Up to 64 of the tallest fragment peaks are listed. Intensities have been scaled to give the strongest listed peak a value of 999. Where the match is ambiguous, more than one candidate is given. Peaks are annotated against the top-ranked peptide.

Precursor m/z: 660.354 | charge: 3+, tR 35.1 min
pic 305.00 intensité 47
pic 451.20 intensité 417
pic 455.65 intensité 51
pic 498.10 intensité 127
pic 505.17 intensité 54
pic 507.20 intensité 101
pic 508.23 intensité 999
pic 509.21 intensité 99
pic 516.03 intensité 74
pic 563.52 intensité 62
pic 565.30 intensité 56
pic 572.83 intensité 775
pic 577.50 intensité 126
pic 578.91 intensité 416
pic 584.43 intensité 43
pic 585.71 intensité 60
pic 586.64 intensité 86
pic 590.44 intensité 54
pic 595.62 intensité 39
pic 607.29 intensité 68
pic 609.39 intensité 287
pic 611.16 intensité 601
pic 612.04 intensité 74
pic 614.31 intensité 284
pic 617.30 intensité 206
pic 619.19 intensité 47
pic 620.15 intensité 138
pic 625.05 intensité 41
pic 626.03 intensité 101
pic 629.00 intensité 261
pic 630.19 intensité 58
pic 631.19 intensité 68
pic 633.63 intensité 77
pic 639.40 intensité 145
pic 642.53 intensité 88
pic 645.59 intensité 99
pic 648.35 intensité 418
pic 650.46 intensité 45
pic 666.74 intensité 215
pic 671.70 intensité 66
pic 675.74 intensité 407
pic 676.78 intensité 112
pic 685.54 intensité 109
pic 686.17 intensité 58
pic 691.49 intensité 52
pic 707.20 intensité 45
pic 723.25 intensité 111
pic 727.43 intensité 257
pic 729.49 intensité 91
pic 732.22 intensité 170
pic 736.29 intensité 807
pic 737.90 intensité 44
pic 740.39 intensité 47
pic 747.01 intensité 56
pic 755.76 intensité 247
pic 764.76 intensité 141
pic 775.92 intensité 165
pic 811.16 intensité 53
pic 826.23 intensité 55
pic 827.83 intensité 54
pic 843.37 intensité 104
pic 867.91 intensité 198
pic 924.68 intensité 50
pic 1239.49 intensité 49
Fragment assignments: y1 (451.20), y6^2+ (455.65), b5-H2O (498.10), y7^2+ (505.17), y2 (508.23), y2 iso1 (509.21), b5 (516.03), y9^2+ (590.44), y3 (609.39), b6-H2O or b13-H2O^2+ (611.16), b13^2+ (620.15), b6 (629.00), b6 iso1 (630.19), y11^2+ (675.74), y4-NH3 or y12-H2O^2+ (723.25), b15-H2O^2+ (727.43), y12^2+ (732.22), b15^2+ (736.29), y4 (740.39), b16-H2O^2+ (755.76), b16^2+ (764.76), y13^2+ (775.92), y15^2+ (867.91), b13 (1239.49)
Top hit: [Acetyl]-SDPSSINGGIVVAMTGK[iTRAQ8plex]
P(correct): 99%
Backbone bonds with an ion: 11 of 16 | Source protein: Proteasome subunit beta type-3 (PUP3, P25451) | Protein positions: 2-18 | Protein's organism: Saccharomyces cerevisiae | Neutral mass: 1978.040 Da | Residues whose order the peaks leave open: S1-D2, P3-S4, N7-G8, G9-I10, V12-A13

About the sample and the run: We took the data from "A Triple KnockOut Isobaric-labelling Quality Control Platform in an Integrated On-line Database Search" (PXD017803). The sample was sourced from Saccharomyces cerevisiae. The study presents a quality control platform for isobaric-tag (TMTpro) quantification built on a Triple Knock-Out yeast digest standard, in which knockout channels reveal ratio compression from ion interference. Labelled standard digests are acquired with different acquisition methods to compare interference and instrument performance. Proteolysis was carried out with trypsin. Method used for fragmentation: CID. Fragment masses are of low resolution, good to about 0.5 m/z.